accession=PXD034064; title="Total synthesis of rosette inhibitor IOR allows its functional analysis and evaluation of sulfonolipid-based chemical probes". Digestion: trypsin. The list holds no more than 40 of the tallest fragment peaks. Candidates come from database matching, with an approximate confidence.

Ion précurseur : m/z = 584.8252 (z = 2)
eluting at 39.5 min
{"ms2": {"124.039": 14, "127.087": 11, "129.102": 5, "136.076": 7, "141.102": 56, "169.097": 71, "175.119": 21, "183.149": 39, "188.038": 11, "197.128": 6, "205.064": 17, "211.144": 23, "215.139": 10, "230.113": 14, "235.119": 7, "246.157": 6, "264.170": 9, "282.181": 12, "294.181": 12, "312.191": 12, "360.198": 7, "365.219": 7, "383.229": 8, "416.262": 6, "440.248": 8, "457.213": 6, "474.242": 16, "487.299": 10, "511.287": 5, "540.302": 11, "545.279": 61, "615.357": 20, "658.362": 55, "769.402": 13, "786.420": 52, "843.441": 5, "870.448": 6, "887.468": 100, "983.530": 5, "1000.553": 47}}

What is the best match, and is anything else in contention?
APLTQIANNAR
Posterior probability: 0.99

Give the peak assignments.
141.10: a2, 169.10: b2, 175.12: y1, 183.15: internal-PL-CO, 197.13: internal-LT-H2O, 211.14: internal-PL, 215.14: internal-LT, 230.11: internal-TQ, 246.16: y2, 264.17: b3-H2O, 282.18: b3, 294.18: internal-PLT-H2O, 312.19: internal-PLT, 360.20: y3, 365.22: b4-H2O, 383.23: b4, 440.25: internal-PLTQ, 457.21: y4-NH3, 474.24: y4, 511.29: b5, 540.30: y10-H2O++, 545.28: y5, 658.36: y6, 769.40: y7-NH3, 786.42: y7, 870.45: y8-NH3, 887.47: y8, 983.53: y9-NH3, 1000.55: y9

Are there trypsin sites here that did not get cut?
No site was missed.